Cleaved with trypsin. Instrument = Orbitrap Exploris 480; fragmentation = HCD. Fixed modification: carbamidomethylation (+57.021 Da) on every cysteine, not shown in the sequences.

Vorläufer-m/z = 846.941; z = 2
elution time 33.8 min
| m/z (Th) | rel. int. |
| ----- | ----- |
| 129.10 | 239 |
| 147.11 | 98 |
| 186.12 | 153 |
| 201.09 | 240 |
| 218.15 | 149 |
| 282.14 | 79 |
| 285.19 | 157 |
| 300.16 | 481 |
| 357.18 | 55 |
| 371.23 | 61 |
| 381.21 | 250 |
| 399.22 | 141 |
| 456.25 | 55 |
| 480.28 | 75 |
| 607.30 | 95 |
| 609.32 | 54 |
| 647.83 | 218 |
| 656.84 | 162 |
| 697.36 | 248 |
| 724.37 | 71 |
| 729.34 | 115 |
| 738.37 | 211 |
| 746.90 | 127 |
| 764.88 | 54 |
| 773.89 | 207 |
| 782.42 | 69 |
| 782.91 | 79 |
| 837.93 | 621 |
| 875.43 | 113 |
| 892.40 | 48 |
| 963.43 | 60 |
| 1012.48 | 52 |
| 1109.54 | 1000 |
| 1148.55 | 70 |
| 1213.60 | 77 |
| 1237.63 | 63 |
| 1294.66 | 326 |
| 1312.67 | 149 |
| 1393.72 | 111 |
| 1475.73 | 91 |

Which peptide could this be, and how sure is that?
#1 EAVVGKPHHEEVYAK (0.99)

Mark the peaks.
  147.11 y1
  218.15 y2
  381.21 y3
  480.28 y4
  609.32 y5
  738.37 y6
  875.43 y7
  1012.48 y8
  1109.54 y9
  1237.63 y10
  1294.66 y11
  647.83 y11(2+)
  1393.72 y12
  697.36 y12(2+)
  746.90 y13(2+)
  782.42 y14(2+)
  201.09 b2
  300.16 b3
  399.22 b4
  456.25 b5
  1213.60 b11
  607.30 b11(2+)
  1312.67 b12
  656.84 b12(2+)
  1475.73 b13
  773.89 b14(2+)
  129.10 y1-18
  282.14 b3-18
  764.88 b14-18(2+)
  371.23 a4
  837.93 parent-18(2+)
  186.12 int. GK
  285.19 int. VGK

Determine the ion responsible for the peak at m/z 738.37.
The ion at m/z 738.37 is y6, corresponding to the last 6 residues (EEVYAK), charge 1+.

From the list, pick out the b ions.
b2, b3, b4, b5, b11, b12, b13 and b14.